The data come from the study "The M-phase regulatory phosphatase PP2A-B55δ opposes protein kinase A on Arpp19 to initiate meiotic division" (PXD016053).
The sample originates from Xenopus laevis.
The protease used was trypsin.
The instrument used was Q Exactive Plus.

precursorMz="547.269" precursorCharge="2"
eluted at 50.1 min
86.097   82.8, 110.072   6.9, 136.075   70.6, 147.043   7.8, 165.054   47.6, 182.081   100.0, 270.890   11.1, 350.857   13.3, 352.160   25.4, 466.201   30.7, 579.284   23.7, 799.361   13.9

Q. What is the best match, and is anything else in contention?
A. DVHNLYGLY
Estimated probability: 0.99

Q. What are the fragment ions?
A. y1 182.081, immonium L/I 86.097, immonium Y 136.075, b4 466.201, b3 352.160, b5 579.284, b7 799.361, immonium H 110.072

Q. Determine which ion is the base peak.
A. The ion y1 accounts for m/z 182.081: the last residue (Y), charge 1+.